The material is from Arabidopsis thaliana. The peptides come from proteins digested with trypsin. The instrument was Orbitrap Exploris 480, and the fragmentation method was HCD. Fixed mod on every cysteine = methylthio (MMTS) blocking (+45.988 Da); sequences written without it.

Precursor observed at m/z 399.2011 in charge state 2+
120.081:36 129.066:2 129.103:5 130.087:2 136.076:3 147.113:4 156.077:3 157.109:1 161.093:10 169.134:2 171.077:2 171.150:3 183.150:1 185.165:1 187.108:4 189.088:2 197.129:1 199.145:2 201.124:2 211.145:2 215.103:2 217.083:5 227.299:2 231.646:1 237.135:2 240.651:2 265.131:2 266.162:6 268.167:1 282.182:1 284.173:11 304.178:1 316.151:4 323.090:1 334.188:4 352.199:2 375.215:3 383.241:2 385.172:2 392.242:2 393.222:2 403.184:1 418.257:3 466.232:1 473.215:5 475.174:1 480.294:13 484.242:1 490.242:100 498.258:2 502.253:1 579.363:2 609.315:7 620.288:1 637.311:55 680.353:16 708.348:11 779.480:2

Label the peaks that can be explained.
161.093 is y2 | 304.178 is b2 | 375.215 is b3 | 490.242 is b4 | 637.311 is b5 | 708.348 is b6 | 473.215 is b4-NH3 | 620.288 is b5-NH3 | 609.315 is a5 | 680.353 is a6 | 120.081 is imm(F)

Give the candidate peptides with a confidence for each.
RFADFAA
Confidence in the match: 95%

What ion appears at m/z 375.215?
What appears at m/z 375.215 is b3, namely the first 3 residues (RFA), charge 1+.

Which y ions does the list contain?
y2.